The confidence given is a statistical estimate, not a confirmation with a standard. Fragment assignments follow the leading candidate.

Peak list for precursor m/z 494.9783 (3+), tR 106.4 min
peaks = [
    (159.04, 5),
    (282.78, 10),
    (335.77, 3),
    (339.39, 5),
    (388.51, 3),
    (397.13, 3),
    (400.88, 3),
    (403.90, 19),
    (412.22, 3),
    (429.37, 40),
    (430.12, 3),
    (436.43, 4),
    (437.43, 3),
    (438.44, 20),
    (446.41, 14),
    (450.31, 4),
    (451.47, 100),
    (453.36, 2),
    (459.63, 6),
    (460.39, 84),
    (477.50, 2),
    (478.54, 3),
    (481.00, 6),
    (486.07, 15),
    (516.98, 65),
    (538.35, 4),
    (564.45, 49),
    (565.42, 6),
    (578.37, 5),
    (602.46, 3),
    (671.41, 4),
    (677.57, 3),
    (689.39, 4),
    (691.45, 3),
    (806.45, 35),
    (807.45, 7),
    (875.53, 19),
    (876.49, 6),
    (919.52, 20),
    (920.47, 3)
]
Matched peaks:
y2 +LK[TMTpro]: 564.45
y2++: 282.78
y3 +I: 677.57
y3++: 339.39
y5++ +LD: 453.36
b2 +[TMTpro]-IC[Carbamidomethyl]: 578.37
b3 +L: 691.45
b4 +D: 806.45
b4++: 403.90
b5 +I: 919.52
b5++: 460.39
b6++ +L: 516.98
y1 or b5-H2O++: 451.47
y2 M+1: 565.42
b4 M+1: 807.45
b5 M+1: 920.47
Proposed sequence: [TMTpro]-IC[Carbamidomethyl]LDILK[TMTpro] (prob. 85%)
Formula: C55[13C]14H121N11[15N]4O17S
Precursor mass error: -0.4 ppm
Cleavages seen: 5 of 6
Neutral mass: 1481.913 Da
Stretches of unproven order: I1-C2

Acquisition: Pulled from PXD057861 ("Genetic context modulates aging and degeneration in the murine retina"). The sample is from Mus musculus. Sample conditions: material: retina; mixed conditions: nine mouse strains at 4, 12 and 18 months, both sexes, plus pooled carrier channel. The protein sample was treated with trypsin for digestion. Instrument = Orbitrap Eclipse; fragmentation = CID. The fragment scans are low resolution (about ±0.5 m/z).